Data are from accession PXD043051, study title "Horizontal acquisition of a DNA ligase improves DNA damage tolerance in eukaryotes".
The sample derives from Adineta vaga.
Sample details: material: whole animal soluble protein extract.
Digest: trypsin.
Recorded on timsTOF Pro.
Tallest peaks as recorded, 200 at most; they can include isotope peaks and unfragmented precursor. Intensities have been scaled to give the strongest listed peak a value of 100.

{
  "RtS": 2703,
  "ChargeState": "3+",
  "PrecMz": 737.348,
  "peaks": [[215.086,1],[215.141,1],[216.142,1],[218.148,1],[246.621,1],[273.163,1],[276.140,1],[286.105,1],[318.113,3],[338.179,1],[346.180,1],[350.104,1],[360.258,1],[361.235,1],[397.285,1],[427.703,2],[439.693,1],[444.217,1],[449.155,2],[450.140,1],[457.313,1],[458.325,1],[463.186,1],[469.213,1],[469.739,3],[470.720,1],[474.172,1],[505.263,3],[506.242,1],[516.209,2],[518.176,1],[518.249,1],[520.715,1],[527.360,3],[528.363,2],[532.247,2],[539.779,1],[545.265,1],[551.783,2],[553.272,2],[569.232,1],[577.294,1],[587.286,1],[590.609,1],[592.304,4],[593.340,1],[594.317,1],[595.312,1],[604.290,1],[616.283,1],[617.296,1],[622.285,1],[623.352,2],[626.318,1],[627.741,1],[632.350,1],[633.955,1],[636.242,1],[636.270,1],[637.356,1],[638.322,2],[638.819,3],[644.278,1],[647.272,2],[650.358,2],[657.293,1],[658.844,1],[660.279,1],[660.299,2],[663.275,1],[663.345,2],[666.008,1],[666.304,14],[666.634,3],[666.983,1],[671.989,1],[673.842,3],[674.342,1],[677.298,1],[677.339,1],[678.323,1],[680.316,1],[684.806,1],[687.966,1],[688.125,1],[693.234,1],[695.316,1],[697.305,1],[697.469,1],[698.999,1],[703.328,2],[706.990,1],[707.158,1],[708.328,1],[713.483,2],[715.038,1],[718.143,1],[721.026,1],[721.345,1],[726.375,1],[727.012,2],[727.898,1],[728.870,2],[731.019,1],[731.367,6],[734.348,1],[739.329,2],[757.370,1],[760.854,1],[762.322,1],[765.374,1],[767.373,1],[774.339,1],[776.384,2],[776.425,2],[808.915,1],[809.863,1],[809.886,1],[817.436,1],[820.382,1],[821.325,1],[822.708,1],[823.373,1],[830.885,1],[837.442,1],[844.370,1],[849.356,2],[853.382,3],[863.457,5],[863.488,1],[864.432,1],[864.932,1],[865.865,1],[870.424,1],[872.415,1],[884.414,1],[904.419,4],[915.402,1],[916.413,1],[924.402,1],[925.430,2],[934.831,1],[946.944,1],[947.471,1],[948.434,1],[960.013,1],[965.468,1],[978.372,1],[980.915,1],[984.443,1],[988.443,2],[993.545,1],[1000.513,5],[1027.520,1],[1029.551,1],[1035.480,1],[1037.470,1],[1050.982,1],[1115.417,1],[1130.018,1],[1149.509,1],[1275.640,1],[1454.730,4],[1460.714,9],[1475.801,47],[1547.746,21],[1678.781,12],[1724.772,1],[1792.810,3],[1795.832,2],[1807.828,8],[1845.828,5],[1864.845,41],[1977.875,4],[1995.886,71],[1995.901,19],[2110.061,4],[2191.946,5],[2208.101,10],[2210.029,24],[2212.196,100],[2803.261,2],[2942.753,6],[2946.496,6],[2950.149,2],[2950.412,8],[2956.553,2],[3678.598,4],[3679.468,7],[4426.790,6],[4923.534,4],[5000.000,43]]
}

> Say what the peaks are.
592.30 is y6, 663.35 is y7 +A, 776.43 is y8 +L, 863.46 is y9 +S, 1000.51 is y10 +H, 1275.64 is y13 +SST, 638.32 is y13^2, 673.84 is y14^2 +A, 1460.71 is y15 +N, 1547.75 is y16 +S, 1678.78 is y17 +M, 1807.83 is y18 +E, 904.42 is y18^2, 1864.85 is y19 +G, 622.29 is y19^3, 1995.89 is y20 +M, 215.14 is b2 +TL, 346.18 is b3 +M, 532.25 is b5 +GE, 663.28 is b6 +M, 774.34 is b15^2, 809.86 is b16^2 +A, 853.38 is b17^2 +S, 765.37 is y16-H2O^2, 830.89 is y17-H2O^2, 924.40 is y19-NH3^2, 1977.88 is y20-H2O, 844.37 is b17-H2O^2, 2210.03 is precursor, 318.11 is int. MGE, 449.16 is int. MGEM, 638.82 is y13^2 isotope, 674.34 is y14^2 isotope

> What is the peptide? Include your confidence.
TLMGEMSNASSTHSLASVGSSR
Chance of being right: 99%
Could also be: none close